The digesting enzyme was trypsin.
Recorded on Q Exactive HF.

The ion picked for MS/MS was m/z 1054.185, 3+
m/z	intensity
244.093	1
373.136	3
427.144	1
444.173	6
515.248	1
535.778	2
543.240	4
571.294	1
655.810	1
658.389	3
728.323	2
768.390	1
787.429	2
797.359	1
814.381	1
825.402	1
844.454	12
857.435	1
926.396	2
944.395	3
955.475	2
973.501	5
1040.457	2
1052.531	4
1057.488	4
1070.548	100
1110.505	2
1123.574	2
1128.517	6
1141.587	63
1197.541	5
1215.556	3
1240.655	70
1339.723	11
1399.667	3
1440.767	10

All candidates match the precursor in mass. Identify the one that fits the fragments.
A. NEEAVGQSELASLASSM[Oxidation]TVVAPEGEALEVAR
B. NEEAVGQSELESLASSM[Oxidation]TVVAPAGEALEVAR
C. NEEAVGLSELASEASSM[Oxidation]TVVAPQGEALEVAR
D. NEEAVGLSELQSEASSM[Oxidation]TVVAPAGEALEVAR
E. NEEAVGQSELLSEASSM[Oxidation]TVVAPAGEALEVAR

Choice A, NEEAVGQSELASLASSM[Oxidation]TVVAPEGEALEVAR. How many b and y ions match? 22 for A, 11 for B, 7 for C, 7 for D and 11 for E.

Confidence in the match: firm
Peak identities:
b2: 244.093
b3: 373.136
b4-NH3: 427.144
b4: 444.173
a5: 515.248
y10^2: 535.778
b5: 543.240
y11^2: 571.294
y6: 658.389
b7: 728.323
y7: 787.429
y8: 844.454
b9: 944.395
y9: 973.501
b10-NH3: 1040.457
y21^2: 1052.531
b10: 1057.488
y10: 1070.548
b11-H2O: 1110.505
y11-H2O: 1123.574
b11: 1128.517
y11: 1141.587
b12-H2O: 1197.541
b12: 1215.556
y12: 1240.655
y13: 1339.723
b14: 1399.667
y14: 1440.767